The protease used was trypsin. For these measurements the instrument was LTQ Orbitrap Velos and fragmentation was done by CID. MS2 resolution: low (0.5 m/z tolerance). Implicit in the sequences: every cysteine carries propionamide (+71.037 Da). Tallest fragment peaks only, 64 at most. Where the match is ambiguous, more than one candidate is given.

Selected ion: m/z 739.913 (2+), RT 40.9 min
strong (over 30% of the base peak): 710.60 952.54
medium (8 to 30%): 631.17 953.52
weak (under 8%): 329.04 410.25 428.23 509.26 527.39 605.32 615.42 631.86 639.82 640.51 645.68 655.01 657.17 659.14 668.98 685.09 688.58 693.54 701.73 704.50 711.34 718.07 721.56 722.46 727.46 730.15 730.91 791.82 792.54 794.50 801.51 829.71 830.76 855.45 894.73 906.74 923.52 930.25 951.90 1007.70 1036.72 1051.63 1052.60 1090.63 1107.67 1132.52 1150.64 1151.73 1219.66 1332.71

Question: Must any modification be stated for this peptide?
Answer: No, none.

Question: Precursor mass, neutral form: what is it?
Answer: 1477.811 Da. Working: subtract the proton mass 1.00728 from the m/z, then multiply by 2.

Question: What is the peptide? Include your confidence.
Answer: TVQVVPHITDEIK, near certain, 99%

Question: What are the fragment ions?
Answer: b4 = 428.23, b5 = 527.39, y11-H2O^2+ = 631.17, y11^2+ = 639.82, y8 = 952.54, y8 isotope = 953.52, y9 = 1051.63, y9 isotope = 1052.60, y10 = 1150.64, y10 isotope = 1151.73

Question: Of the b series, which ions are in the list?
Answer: b4 and b5.

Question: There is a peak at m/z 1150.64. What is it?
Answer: The signal at m/z 1150.64 is annotated y10: the last 10 residues (VVPHITDEIK), charge 1+.

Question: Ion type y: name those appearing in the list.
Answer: y8, y9, y10 and y11.